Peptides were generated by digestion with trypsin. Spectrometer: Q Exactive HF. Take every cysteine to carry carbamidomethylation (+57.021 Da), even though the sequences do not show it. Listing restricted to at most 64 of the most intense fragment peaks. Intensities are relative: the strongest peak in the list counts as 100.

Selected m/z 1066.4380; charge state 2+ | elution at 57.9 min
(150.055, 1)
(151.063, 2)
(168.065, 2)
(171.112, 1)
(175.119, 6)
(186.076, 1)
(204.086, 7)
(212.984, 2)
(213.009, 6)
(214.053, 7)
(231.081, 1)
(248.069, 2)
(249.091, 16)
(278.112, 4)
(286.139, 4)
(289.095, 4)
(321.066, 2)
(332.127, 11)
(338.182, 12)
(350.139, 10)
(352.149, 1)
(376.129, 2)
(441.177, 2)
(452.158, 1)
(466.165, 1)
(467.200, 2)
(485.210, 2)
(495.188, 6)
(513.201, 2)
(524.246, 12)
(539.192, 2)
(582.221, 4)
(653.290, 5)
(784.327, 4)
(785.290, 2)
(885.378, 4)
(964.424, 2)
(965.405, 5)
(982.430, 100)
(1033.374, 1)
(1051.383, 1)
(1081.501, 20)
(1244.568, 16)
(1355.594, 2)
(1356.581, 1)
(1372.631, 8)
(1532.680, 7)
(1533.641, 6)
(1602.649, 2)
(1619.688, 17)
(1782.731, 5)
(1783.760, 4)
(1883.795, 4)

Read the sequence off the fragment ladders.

The precursor ion (m/z 1066.4380, charge 2+) has a neutral mass of 2130.861 Da.

y series, read from the C-terminus, starting from water plus a proton (19.018):
y1 175.119: +156.101 = R
y2 338.182: +163.063 = Y
y? 524.246: +186.064 = a gap (could be W, or A + D, or E + G, in either order)
y? 653.290: +129.044 = E
y? 784.327: +131.037 = M
y? 885.378: +101.051 = T
y? 982.430: +97.052 = P
y? 1081.501: +99.071 = V
y? 1244.568: +163.067 = Y
y? 1372.631: +128.063 = Q
y? 1619.688: +247.057 = a gap (could be C(+57.02) + S, in either order)
y? 1883.795: +264.107 = a gap (could be T + Y, in either order)
Delta (MH+ - last y): 248.07 = a gap (could be M(+15.99) + T, in either order)

b series | from N-terminus | start H+ (1.007):
b2 249.091: +248.084 = a gap (could be M(+15.99) + T, in either order)
b3 350.139: +101.048 = T
b4 513.201: +163.062 = Y
b? 1051.383: +538.182 = a gap of unknown composition

Putting the steps together: <gap 248.084>TY<gap 247.057>QYVPTME<gap 186.064>YR. This is not a full sequence.

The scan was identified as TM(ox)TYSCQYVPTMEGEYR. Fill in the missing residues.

TM(ox) weighs 248.083, for the gap of 248.084.
SC(cam) weighs 247.063, for the gap of 247.057.
GE weighs 186.064, for the gap of 186.064.
Total: 2130.870 Da calculated, 2130.861 Da from the precursor.

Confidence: very strong, 99%
Fragment annotation: 982.430 (y8), 1081.501 (y9), 1619.688 (y13), 249.091 (b2), 1244.568 (y10), 338.182 (y2), 524.246 (y4), 332.127 (b3-H2O), 350.139 (b3), 1372.631 (y11), 175.119 (y1), 495.188 (b4-H2O), 1782.731 (y14), 653.290 (y5), 965.405 (y8-NH3), 885.378 (y7), 784.327 (y6), 289.095 (internal CQ), 286.139 (b3-CH4SO), 1883.795 (y15), 582.221 (b5-H2O), 513.201 (b4), 1355.594 (y11-NH3), 964.424 (y8-H2O), 1602.649 (y13-NH3), 376.129 (internal SCQ), 539.192 (internal YSCQ), 248.069 (internal SC), 485.210 (a4), 1051.383 (b8), 452.158 (internal CQY), 1033.374 (b8-H2O), 352.149 (internal TYS), 231.081 (b2-H2O)